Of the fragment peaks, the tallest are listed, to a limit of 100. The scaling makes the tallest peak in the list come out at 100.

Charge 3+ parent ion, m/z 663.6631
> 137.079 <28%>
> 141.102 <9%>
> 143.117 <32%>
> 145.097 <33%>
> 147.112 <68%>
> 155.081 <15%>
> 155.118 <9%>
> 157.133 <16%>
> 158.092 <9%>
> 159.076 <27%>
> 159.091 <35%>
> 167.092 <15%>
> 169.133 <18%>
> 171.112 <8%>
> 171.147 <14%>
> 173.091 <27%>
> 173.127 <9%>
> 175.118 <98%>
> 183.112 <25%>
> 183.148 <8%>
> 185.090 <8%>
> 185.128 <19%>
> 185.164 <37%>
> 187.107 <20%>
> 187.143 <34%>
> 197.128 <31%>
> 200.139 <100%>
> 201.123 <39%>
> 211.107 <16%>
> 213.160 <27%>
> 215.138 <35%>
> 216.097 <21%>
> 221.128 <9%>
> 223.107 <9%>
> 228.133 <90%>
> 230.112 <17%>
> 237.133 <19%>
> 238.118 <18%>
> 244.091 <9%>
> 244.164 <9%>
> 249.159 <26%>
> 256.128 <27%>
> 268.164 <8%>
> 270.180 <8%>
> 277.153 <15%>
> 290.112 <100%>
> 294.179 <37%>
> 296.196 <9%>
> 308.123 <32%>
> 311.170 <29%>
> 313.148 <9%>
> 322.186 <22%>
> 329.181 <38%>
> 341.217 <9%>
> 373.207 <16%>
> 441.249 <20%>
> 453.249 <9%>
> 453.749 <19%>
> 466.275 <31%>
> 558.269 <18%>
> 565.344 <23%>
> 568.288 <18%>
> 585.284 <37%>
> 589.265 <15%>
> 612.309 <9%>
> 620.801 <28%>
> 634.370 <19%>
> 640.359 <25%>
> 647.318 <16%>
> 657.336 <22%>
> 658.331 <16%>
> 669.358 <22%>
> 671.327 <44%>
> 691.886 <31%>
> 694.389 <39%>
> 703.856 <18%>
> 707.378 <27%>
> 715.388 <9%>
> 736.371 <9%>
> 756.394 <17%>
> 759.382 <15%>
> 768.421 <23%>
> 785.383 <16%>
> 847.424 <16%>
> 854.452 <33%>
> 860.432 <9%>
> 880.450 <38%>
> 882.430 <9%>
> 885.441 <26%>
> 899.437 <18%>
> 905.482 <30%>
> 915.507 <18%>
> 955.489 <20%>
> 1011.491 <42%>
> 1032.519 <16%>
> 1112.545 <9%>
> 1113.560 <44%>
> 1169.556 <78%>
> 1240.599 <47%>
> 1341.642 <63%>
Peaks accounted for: 175.12 y(1) +R; 466.28 y(3) +YK; 565.34 y(4) +V; 694.39 y(5) +E; 880.45 y(6) +E[+57.0215]; 1011.49 y(7) +M; 1112.55 y(8) +T; 1169.56 y(9) +G; 585.28 y(9)++; 1240.60 y(10) +A; 620.80 y(10)++; 1341.64 y(11) +T; 671.33 y(11)++; 308.12 b(3) +GSY; 158.09 y(1)-NH3; 290.11 b(3)-H2O; 230.11 int TAG; 311.17 int NIT-H2O; 329.18 int NIT; 341.22 int LNI
Sequence: GSYLNITAGTME[+57.0215]EVYKR
Est. probability: 85%
Competing matches: other 15%
Modified residues: carbamidomethylation on E12
Formula: C86H137N23O29S
Monoisotopic mass: 1987.9673 Da
Explained intensity: 31%
Bonds covered: 11 of 16
Source protein: Ribulose bisphosphate carboxylase large chain (rbcL, Q9TK52)
Protein positions: 241-257

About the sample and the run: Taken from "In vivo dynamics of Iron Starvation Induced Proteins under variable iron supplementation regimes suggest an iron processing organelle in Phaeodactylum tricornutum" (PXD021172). Taxon: Phaeodactylum tricornutum. Conditions of this sample: material: cells. Digestion was done with trypsin. The instrument in this experiment was Q Exactive Plus.